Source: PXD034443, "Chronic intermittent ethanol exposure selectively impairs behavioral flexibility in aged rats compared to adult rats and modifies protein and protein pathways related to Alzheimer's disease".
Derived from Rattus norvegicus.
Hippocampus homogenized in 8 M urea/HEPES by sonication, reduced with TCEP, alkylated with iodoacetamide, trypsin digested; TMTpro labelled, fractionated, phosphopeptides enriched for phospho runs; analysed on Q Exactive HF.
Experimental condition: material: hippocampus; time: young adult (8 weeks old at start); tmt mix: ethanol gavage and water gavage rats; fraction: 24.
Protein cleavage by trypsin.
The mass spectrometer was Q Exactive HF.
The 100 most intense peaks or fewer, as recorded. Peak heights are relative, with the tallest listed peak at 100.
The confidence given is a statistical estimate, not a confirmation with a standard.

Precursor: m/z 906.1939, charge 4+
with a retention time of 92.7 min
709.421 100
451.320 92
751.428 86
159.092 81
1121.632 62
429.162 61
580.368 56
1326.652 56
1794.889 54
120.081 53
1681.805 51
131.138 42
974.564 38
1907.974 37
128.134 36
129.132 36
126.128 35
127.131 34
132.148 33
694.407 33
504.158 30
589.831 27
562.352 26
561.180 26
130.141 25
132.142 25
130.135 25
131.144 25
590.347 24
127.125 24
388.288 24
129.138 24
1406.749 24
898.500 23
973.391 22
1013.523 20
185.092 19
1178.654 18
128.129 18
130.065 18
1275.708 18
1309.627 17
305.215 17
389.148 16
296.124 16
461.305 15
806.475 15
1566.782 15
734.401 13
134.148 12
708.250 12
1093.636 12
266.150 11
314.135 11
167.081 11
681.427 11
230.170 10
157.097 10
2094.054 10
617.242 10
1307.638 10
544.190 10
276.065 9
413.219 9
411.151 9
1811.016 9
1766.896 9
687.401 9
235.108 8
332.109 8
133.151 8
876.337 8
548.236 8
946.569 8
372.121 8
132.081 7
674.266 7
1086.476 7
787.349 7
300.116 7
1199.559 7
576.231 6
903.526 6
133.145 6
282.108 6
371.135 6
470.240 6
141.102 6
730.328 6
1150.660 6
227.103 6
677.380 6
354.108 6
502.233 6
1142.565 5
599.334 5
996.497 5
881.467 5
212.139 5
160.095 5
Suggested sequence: FK(tmtpro)EPPAFGPMC(cam)DLLWSDPSEDFGNEK(tmtpro) (almost certain, 98%)
PTMs: a TMTpro tag on K2, carbamidomethylation on C11 and a TMTpro tag on K26 | Formula: C152[13C]14H243N33[15N]4O49S2 | Precursor error: +0.3 ppm | Share of listed intensity explained: 83% | Organism: Rattus norvegicus | Precursor neutral mass: 3620.746 Da | Residues the ladder does not order: F1-E3, S16-D17, P18-S19, N24-E25
Peak identities: imm. F (120.081) | tag reporter (126.128) | tag reporter (127.125) | tag reporter (127.131) | tag reporter (128.129) | tag reporter (128.134) | tag reporter (129.132) | tag reporter (129.138) | tag reporter (130.135) | tag reporter (130.141) | tag reporter (131.138) | tag reporter (131.144) | tag reporter (132.142) | tag reporter (132.148) | tag reporter (133.145) | tag reporter (133.151) | tag reporter (134.148) | internal-PS-CO (157.097) | imm. W (159.092) | imm. W iso1 (160.095) | internal-PS-H2O (167.081) | internal-PS (185.092) | internal-EP (227.103) | internal-PPA (266.150) | internal-C(cam)D (276.065) | internal-PSE-H2O (296.124) | whole tag (305.215) | internal-PSE (314.135) | internal-SED (332.109) | internal-C(cam)DL (389.148) | internal-PPAF (413.219) | internal-DPSE (429.162) | y1 (451.320) | internal-PPAFG (470.240) | internal-C(cam)DLL (502.233) | internal-PMC(cam)D (504.158) | y2-H2O (562.352) | internal-PSEDF (576.231) | b8 2+ (589.831) | internal-PMC(cam)DL (617.242) | y3-NH3 (677.380) | a3 (681.427) | y3 (694.407) | b3 (709.421) | internal-PMC(cam)DLL (730.328) | y4-NH3 (734.401) | y4 (751.428) | b4 (806.475) | y5-NH3 (881.467) | y5 (898.500) | b5 (903.526) | a6 (946.569) | b6 (974.564) | y6-NH3 (996.497) | y6 (1013.523) | a7 (1093.636) | b7 (1121.632) | y7 (1142.565) | a8 (1150.660) | b8 (1178.654) | b9 (1275.708) | y9-NH3 (1309.627) | y9 (1326.652) | b10 (1406.749) | b11 (1566.782) | b12 (1681.805) | a13 (1766.896) | b13 (1794.889) | b14 (1907.974) | b15 (2094.054)